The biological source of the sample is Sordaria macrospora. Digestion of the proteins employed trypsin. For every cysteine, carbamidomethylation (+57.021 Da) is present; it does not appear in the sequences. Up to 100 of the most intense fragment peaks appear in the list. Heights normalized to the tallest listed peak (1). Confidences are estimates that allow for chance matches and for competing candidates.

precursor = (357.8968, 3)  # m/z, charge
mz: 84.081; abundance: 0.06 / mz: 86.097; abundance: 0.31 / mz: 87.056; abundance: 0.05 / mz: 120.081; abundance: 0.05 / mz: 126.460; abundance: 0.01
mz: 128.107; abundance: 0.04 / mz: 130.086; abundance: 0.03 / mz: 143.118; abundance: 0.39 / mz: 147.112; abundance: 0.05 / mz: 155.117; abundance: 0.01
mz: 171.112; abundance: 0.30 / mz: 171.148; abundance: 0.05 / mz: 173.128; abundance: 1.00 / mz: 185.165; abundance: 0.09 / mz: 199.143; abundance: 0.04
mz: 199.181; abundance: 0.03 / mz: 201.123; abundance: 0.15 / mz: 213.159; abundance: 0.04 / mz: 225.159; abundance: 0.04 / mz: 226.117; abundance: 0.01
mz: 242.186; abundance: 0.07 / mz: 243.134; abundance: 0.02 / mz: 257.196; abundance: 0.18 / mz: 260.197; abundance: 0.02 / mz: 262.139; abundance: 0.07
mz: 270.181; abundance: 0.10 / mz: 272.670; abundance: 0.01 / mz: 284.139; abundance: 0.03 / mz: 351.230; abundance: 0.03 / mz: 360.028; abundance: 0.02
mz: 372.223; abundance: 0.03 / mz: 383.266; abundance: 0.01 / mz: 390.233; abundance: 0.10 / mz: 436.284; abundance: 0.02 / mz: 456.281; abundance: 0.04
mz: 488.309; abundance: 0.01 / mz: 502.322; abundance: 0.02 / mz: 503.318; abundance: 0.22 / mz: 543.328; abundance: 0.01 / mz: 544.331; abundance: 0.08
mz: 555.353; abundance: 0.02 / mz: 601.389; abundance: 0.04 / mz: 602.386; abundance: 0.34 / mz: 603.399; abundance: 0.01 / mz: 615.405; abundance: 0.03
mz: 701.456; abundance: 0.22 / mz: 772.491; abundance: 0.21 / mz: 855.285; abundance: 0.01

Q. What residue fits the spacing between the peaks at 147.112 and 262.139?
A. The gap amounts to 115.027; the matching residue is aspartate (D) at residue mass 115.027.

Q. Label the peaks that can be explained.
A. 147.11 (y1 +K) | 262.14 (y2 +D) | 390.23 (y3 +K) | 503.32 (y4 +L) | 602.39 (y5 +V) | 701.46 (y6 +V) | 351.23 (y6²⁺) | 772.49 (y7 +A) | 436.28 (y8²⁺ +V) | 201.12 (b2 +SL) | 130.09 (y1-NH3) | 372.22 (y3-H2O) | 173.13 (a2) | 143.12 (int VA-CO) | 171.11 (int VA) | 171.15 (int VV-CO) | 185.17 (int LV-CO) | 199.14 (int VV) | 213.16 (int LV) | 242.19 (int LK) | 270.18 (int VAV) | 383.27 (int LVAV) | 456.28 (int VLKD) | 84.08 (imm K-NH3) | 86.10 (imm L/I)

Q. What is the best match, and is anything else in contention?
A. SLVAVVLKDK, 99%

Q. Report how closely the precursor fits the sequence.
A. Theory gives m/z 357.8973; the error is then -1.3 ppm.

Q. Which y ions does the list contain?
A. y1, y2, y3, y4, y5, y6, y7 and y8.

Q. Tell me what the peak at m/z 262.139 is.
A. Assignment for m/z 262.139: y2, i.e. the last 2 residues (DK), charge 1+.